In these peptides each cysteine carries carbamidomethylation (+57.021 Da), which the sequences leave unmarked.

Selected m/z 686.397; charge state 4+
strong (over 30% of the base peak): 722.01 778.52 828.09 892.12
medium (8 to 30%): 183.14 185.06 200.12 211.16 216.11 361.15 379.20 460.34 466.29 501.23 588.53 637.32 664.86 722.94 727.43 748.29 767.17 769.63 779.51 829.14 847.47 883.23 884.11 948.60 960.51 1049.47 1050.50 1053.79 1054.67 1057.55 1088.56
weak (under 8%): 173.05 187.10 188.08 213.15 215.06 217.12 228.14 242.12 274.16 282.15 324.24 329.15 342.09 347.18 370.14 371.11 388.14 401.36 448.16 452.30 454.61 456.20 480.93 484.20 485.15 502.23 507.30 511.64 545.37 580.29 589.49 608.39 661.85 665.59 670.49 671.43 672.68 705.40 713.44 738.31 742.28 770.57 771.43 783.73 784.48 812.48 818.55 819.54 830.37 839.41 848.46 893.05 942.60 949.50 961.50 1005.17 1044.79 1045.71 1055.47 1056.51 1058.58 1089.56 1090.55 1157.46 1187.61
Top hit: GDTNIK[Label:13C(6)15N(2)]PILQVINIR[Label:13C(6)15N(4)]PITTGNSPPR[Label:13C(6)15N(4)], 99%
Calculated monoisotopic mass: 2741.5546 Da
Share of listed intensity explained: 55%
Taxon: Homo sapiens
Neutral mass: 2741.559 Da
Residues the ladder does not order: G1-D2, K6-P7, I14-R15, P16-I17, T19-G20
Ion assignments: 778.52 (y14^2), 828.09 (y15^2), 722.01 (y13^2), 892.12 (y16^2), 1053.79 (y19^2 or b19^2), 1049.47 (y10), 948.60 (y17^2), 847.47 (b8 or b15^2), 769.63 (y14-H2O^2), 379.20 (y3), 1088.56 (b10), 960.51 (b9), 637.32 (y6 or b6), 466.29 (y4), 664.86 (y12^2), 748.29 (y20^3), 361.15 (y3-H2O), 501.23 (b5), 1050.50 (y10 iso1), 185.06 (y1), 1089.56 (b10 iso1), 484.20 (b5-NH3), 1005.17 (y18^2), 388.14 (b4), 738.31 (y7), 580.29 (y5), 961.50 (b9 iso1), 282.15 (y2), 839.41 (y8), 1187.61 (b11), 274.16 (b3), 502.23 (b5 iso1), 173.05 (b2)

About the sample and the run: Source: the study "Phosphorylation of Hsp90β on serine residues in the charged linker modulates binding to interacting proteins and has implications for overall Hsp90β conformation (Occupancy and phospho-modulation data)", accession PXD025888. Derived from Homo sapiens. Instrument: Orbitrap Fusion. Fragment tolerance: 0.5 m/z.